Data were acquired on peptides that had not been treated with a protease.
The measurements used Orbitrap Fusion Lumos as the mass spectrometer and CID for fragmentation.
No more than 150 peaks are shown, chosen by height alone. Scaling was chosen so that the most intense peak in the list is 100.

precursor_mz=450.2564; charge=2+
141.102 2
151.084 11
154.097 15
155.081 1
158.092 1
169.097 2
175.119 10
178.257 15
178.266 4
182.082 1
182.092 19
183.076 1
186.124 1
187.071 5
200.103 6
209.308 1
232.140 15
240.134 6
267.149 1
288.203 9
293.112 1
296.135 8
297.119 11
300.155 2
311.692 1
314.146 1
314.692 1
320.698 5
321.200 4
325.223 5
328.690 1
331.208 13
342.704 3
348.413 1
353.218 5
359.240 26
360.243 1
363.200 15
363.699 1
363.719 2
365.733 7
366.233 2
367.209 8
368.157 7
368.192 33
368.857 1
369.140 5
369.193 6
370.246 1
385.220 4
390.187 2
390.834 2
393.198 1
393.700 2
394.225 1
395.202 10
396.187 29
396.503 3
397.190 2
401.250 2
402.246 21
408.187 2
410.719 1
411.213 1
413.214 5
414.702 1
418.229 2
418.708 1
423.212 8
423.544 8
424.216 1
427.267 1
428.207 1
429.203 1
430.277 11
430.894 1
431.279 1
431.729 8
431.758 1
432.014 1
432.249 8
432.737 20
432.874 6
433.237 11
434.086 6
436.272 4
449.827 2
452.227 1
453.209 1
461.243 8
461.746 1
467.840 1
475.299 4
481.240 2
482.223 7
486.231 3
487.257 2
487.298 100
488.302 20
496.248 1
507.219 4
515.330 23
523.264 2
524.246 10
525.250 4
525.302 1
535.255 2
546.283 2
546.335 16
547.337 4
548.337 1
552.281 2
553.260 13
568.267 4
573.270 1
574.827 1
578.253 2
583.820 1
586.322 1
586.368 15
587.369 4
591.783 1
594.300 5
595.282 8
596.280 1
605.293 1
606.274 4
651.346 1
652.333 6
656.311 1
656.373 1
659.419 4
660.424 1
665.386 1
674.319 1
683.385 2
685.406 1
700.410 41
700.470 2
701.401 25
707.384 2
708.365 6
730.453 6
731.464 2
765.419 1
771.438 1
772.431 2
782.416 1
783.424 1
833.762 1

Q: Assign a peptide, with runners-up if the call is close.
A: QANVGAALR
Reliability: very high, 99%

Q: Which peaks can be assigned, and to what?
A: 158.092 y1-NH3 | 175.119 y1 | 182.092 b2-H2O | 183.076 b2-NH3 | 200.103 b2 | 288.203 y2 | 296.135 b3-H2O | 297.119 b3-NH3 | 314.146 b3 | 359.240 y3 | 360.243 y3 M+1 | 385.220 a4 | 395.202 b4-H2O | 396.187 b4-NH3 | 397.190 b4-NH3 M+1 | 413.214 b4 | 430.277 y4 | 431.279 y4 M+1 | 452.227 b5-H2O | 453.209 b5-NH3 | 487.298 y5 | 488.302 y5 M+1 | 523.264 b6-H2O | 524.246 b6-NH3 | 525.250 b6-NH3 M+1 | 586.368 y6 | 587.369 y6 M+1 | 594.300 b7-H2O | 595.282 b7-NH3 | 596.280 b7-NH3 M+1 | 683.385 y7-NH3 | 700.410 y7 | 707.384 b8-H2O | 708.365 b8-NH3